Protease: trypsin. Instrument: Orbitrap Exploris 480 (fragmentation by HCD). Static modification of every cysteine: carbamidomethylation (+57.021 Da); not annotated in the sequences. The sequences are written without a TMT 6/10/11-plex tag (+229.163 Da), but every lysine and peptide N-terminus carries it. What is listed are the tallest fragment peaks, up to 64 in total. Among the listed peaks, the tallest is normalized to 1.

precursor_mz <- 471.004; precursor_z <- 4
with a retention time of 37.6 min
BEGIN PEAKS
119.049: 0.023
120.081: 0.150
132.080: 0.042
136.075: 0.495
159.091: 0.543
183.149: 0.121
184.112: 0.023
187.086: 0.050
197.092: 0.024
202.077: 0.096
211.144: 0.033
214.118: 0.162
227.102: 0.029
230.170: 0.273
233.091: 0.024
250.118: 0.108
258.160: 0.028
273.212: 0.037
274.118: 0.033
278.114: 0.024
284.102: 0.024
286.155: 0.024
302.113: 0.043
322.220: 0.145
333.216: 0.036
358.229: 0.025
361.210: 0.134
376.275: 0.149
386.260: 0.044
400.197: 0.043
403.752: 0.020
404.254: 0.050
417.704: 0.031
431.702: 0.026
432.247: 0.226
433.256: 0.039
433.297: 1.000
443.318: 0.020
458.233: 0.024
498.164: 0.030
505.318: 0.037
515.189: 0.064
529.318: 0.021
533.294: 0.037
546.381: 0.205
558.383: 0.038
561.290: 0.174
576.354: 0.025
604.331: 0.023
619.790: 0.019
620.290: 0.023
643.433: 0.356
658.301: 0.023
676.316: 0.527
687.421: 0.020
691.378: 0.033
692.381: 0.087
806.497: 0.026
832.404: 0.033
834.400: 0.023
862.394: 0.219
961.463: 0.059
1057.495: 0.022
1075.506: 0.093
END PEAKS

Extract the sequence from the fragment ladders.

Neutral mass 1879.987 Da (precursor m/z 471.004, 4+).

y ladder, read from the C-terminal end, beginning with water plus a proton (19.018):
y1 376.275: +357.257 = K(+229.16)
y2 433.297: +57.022 = G
y3 546.381: +113.084 = L/I
y4 643.433: +97.052 = P
y5 806.497: +163.064 = Y
Taking the last y ion from MH+ leaves 1074.50 = a gap that this step does not resolve

Start at 1.007 (a proton) and follow the b series from the N-terminus:
b1 361.210: +360.203 = M with the terminal +229.16
b2 432.247: +71.037 = A
b3 561.290: +129.043 = E
b4 676.316: +115.026 = D
b5 862.394: +186.078 = W
b6 961.463: +99.069 = V
b7 1075.506: +114.043 = N

Peptide: MAEDWVNYPIGK | calculated mass: 1879.991 Da. The steps do not tell L from I, so the letters chosen there are not shown by the ladders.

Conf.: 99%
Marked peaks: imm(Y) at 136.075, imm(W) at 159.091, PI-CO internal at 183.149, PI internal at 211.144, VN internal at 214.118, tag ion at 230.170, NY-CO internal at 250.118, WV-CO internal at 258.160, DW-CO internal at 274.118, NY internal at 278.114, WV internal at 286.155, DW internal at 302.113, y4(2+) at 322.220, a1 at 333.216, b1 at 361.210, y1 at 376.275, WVN internal at 400.197, y5(2+) at 403.752, a2 at 404.254, b2 at 432.247, y2 at 433.297, a3 at 533.294, y3 at 546.381, b3 at 561.290, y4 at 643.433, b4-H2O at 658.301, b4 at 676.316, y5 at 806.497, a5 at 834.400, b5 at 862.394, b6 at 961.463, b7-H2O at 1057.495, b7 at 1075.506